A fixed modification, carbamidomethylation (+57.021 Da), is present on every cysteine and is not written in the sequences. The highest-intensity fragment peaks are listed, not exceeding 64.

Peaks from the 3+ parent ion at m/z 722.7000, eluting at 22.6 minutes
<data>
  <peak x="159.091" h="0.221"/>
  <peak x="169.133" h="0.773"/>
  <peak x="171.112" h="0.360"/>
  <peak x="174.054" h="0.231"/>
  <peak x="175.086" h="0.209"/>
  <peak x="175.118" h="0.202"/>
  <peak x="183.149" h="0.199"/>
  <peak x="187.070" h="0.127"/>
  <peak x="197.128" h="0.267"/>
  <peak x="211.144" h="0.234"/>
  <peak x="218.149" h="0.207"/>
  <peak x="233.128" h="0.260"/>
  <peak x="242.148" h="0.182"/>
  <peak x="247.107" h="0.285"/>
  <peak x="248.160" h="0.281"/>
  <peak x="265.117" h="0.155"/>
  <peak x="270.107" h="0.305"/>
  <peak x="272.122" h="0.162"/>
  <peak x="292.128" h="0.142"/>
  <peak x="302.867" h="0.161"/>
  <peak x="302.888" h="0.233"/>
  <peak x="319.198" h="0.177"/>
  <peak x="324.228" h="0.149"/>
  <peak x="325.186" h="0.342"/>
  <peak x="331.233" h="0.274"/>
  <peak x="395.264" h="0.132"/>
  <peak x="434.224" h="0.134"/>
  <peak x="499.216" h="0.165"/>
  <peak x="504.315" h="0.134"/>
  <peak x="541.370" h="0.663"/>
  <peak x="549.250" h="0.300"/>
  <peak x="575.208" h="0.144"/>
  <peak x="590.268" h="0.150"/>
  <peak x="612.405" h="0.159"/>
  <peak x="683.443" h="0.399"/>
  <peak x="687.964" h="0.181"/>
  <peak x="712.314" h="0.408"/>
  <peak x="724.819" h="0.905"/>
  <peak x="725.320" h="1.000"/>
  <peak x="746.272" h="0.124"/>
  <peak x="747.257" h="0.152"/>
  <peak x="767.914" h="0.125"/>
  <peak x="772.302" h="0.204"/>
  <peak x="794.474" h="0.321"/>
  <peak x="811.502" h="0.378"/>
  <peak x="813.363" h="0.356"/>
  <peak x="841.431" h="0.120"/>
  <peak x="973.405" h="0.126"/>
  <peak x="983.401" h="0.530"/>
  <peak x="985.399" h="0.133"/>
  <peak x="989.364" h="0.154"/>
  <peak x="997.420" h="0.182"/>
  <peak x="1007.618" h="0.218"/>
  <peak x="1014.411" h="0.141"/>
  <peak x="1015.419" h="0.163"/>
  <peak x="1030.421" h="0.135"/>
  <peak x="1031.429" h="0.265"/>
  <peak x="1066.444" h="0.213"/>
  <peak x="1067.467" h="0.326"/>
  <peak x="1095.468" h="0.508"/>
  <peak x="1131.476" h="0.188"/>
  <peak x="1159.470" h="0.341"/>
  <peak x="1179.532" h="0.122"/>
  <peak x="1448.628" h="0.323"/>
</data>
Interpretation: no peptide assigned
Neutral mass: 2165.078 Da

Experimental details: Source organism: Mus musculus. Sample details: treatment: anti-MCCA antibody pull-down. The digest was prepared with trypsin. Data were collected with HCD fragmentation on Q Exactive.